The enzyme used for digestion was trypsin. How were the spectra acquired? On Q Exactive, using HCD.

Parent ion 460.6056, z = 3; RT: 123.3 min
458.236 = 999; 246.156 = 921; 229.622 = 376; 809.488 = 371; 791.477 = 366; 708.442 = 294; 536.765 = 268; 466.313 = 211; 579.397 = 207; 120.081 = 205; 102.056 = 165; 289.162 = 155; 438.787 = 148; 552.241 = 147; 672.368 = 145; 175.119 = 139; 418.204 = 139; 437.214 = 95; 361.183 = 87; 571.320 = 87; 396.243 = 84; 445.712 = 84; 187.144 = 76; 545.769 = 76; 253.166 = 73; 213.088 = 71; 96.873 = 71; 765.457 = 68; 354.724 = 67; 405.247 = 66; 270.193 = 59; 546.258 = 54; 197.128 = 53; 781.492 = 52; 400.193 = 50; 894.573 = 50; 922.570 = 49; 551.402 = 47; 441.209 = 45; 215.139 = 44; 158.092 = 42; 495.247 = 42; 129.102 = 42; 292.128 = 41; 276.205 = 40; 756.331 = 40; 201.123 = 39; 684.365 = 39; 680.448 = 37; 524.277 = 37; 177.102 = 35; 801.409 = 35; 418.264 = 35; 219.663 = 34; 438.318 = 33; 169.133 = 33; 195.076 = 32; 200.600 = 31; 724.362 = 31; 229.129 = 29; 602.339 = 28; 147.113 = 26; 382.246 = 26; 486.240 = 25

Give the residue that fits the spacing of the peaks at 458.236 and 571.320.
A gap of 113.084 fits leucine or isoleucine (L/I), residue mass 113.084.

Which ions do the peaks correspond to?
  102.056 imm. E
  158.092 y1-NH3
  169.133 internal PV-CO
  175.119 y1
  187.144 internal TL-CO
  197.128 internal PV
  213.088 internal PD
  215.139 internal TL
  229.129 y2-NH3
  229.622 y4++
  246.156 y2
  253.166 b2-NH3
  270.193 b2
  354.724 b6++
  361.183 y3
  396.243 b7-H2O++
  405.247 b7++
  438.318 a4
  441.209 y4-NH3
  458.236 y4
  466.313 b4
  551.402 a5
  571.320 y5
  579.397 b5
  672.368 y6
  680.448 a6
  708.442 b6
  781.492 a7
  791.477 b7-H2O
  801.409 y7
  809.488 b7
  894.573 a8
  922.570 b8

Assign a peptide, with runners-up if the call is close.
IRPVLETLPDAR
How sure: very strong
Probably co-isolated: KAQLGEGFDFDR, 3+, precursor 461.56. Ions: y3 437.214, y4 552.241, b7 684.365, y6 756.331